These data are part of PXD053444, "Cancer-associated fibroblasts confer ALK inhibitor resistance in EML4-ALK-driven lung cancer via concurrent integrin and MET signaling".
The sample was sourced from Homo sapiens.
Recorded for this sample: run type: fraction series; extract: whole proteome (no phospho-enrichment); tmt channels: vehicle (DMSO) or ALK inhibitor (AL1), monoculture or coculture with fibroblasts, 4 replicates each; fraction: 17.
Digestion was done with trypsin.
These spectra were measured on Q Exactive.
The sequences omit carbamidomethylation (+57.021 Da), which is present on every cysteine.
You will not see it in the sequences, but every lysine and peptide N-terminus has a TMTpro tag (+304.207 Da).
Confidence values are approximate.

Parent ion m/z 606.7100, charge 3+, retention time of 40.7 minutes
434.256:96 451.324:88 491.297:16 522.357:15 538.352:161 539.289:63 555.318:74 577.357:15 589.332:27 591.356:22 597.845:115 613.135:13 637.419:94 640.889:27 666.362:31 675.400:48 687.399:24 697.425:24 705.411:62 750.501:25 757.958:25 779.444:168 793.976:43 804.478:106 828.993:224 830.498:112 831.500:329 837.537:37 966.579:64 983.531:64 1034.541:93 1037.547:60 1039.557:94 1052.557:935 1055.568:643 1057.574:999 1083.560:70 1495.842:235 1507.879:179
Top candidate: KDESLVSK
Confidence: 90%
Formula: C62[13C]21H143N13[15N]6O24
Precursor mass error: +0.1 ppm
Matched intensity: 11%
Taxon: Homo sapiens
Measured neutral mass: 1817.108 Da
Order not fixed by the main ion series: K1-D2
Assignments: 451.324 (y1); 491.297 (b3++); 538.352 (y2); 591.356 (b5++); 637.419 (y3); 640.889 (b6++); 675.400 (b7-H2O++); 750.501 (y4); 837.537 (y5); 966.579 (y6)